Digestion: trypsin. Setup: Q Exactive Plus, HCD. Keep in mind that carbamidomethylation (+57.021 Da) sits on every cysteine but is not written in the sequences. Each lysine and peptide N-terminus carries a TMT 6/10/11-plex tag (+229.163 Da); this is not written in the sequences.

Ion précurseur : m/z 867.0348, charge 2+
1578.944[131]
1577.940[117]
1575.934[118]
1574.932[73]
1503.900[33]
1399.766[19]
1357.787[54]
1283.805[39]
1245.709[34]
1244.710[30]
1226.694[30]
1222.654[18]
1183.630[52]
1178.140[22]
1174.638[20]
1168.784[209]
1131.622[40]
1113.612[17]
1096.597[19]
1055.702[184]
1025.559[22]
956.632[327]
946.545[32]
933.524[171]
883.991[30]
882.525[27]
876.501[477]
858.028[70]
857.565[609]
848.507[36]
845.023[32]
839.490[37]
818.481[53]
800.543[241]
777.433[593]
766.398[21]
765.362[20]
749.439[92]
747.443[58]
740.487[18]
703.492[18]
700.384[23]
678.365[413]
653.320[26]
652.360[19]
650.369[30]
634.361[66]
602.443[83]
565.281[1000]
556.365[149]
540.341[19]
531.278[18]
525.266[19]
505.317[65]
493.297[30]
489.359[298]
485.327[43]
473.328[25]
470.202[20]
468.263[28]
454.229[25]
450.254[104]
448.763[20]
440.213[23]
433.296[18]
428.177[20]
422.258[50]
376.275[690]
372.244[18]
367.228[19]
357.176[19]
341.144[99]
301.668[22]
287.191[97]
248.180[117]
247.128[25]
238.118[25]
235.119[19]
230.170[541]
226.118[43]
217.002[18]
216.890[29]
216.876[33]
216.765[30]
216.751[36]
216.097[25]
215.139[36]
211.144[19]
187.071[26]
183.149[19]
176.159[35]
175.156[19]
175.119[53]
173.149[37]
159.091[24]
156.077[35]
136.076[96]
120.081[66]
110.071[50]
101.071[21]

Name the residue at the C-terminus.
Lysine (K)

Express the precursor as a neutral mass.
In daltons, 1732.055, from (m/z − 1.00728) × 2.

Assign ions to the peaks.
b3 at 565.28, y1 at 376.28, y6 at 857.57, b5 at 777.43, tag ion at 230.17, b6 at 876.50, b4 at 678.37, y7 at 956.63, y2 at 489.36, y5 at 800.54, y9 at 1168.78, y8 at 1055.70, b7 at 933.52, b2 at 450.25, b1 at 287.19, Y immonium at 136.08, a5 at 749.44, y3 at 602.44, precursor-H2O++ at 858.03, b11 at 1357.79, a2 at 422.26, b9 at 1131.62, y10 at 1283.81, internal TI at 215.14, a6 at 848.51, b10 isotope at 1245.71, a4 at 650.37, b10 at 1244.71, b10-H2O at 1226.69, y4 at 703.49, b9-H2O at 1113.61

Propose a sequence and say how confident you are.
GYDIVVGPTILK
Est. probability: 99%